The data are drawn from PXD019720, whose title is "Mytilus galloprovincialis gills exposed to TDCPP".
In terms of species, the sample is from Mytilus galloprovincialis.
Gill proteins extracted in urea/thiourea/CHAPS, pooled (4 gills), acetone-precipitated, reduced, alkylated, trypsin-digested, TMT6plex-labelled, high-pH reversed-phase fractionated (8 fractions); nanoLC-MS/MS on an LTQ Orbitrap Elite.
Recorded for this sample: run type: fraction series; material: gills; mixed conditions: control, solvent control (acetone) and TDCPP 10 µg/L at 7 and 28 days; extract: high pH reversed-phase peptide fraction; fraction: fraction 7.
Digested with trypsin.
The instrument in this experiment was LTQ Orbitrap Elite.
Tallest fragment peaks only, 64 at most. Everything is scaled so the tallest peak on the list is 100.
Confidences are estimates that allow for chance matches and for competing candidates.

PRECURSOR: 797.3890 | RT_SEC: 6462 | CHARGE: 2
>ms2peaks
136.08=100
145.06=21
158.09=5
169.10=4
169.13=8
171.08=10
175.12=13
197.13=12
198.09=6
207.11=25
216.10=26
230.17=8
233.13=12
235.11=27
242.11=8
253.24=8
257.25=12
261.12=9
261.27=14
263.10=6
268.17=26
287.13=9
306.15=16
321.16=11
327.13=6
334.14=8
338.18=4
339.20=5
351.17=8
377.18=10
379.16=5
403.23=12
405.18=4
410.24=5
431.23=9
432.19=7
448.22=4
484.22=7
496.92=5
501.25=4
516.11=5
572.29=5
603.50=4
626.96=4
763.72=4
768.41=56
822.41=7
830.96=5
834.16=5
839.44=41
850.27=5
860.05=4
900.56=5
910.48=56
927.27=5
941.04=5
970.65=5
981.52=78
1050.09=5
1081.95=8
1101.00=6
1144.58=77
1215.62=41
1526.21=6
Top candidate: SGAYAYAAAPVAYYR
Match probability: 0.99
Modified residues: none
Molecular formula: C75H104N18O21
Calculated monoisotopic mass: 1592.7623 Da
Error: +0.7 ppm
Protein's organism: Mytilus galloprovincialis
Order taken from the database: S1-G2, P10-V11
Peaks accounted for: [(136.08, "imm. Y"), (981.52, "y9"), (1144.58, "y10"), (768.41, "y6"), (910.48, "y8"), (1215.62, "y11"), (839.44, "y7"), (235.11, "int AY"), (216.10, "b3"), (268.17, "int APV"), (207.11, "int AY-CO"), (145.06, "b2"), (306.15, "int AYA"), (175.12, "y1"), (197.13, "int PV"), (321.16, "y2-NH3"), (377.18, "int AYAA"), (431.23, "int PVAY"), (351.17, "a4"), (169.13, "int PV-CO"), (822.41, "y7-NH3"), (432.19, "b5-H2O"), (484.22, "y3-NH3"), (198.09, "b3-H2O"), (327.13, "int YY"), (379.16, "b4"), (572.29, "y4"), (339.20, "int AAPV"), (158.09, "y1-NH3"), (338.18, "y2"), (501.25, "y3"), (169.10, "int AP")]